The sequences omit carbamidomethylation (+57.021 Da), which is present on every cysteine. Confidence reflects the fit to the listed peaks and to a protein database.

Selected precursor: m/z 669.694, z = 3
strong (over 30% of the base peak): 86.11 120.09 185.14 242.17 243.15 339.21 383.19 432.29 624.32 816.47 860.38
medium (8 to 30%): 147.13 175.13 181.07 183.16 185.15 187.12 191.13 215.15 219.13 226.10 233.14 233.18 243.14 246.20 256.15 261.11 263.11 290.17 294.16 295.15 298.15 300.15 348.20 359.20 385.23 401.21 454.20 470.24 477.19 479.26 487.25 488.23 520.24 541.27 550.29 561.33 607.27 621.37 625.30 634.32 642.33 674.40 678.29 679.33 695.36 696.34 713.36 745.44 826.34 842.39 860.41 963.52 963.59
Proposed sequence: LQNNATAM[Oxidation]LAFAALESVVK, 99%
PTMs: oxidation on M8 | Elemental formula: C88H147N23O28S | Stretches of unproven order: L1-N4, L9-A10, S16-K19
Peak annotations: 401.21 -> int(ALES), 432.29 -> y4, 470.24 -> b4, 541.27 -> b5, 561.33 -> y5, 624.32 -> b6-H2O, 625.30 -> b6-NH3, 642.33 -> b6, 674.40 -> y6, 695.36 -> b7-H2O, 696.34 -> b7-NH3, 713.36 -> b7, 745.44 -> y7, 816.47 -> y8, 842.39 -> b8-H2O, 860.41 -> b8, 963.52 -> y9

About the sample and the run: The study profiles the whole proteomes of 7 Helicobacter pylori strains by LC-MS/MS. It searches the data against a non-redundant tryptic peptide database built from 52 sequenced H. pylori genomes, so that strains without a sequenced genome can also be analysed. Strains are clustered by proteome profile and compared with genome-based clustering, and phosphorylation sites are identified. Sample conditions: organism: Helicobacter pylori. Proteins were proteolysed with trypsin.